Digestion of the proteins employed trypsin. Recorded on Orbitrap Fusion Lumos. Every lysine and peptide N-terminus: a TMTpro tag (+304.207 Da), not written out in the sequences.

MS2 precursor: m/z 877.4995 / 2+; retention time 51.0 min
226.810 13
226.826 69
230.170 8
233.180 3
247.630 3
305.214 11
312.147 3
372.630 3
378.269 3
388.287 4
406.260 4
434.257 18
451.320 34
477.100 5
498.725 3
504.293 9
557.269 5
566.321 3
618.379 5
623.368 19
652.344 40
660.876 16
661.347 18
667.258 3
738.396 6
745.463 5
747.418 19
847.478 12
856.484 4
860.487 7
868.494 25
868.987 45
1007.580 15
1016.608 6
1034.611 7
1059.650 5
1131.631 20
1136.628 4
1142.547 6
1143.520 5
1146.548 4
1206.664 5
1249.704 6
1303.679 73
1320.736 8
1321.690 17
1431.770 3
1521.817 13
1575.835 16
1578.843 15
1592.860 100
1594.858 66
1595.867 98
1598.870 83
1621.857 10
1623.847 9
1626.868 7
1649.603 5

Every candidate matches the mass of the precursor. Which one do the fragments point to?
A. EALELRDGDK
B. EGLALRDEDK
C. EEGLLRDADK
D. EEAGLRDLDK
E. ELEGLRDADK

A
Counting the matched b and y ions gives 17 for A, 6 for B, 6 for C, 6 for D and 6 for E.

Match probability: 99%
Ion assignments: 305.214: intact tag, 406.260: a1+, 434.257: b1+, 451.320: y1+, 504.293: y6++, 566.321: b7++, 618.379: b3+, 623.368: y3+, 652.344: b9++, 660.876: y9++, 738.396: y4+, 747.418: b4+, 868.494: precursor-H2O++, 868.987: precursor-NH3++, 1007.580: y6+, 1016.608: b6+, 1131.631: b7+, 1136.628: y7+, 1249.704: y8+, 1303.679: b9+, 1320.736: y9+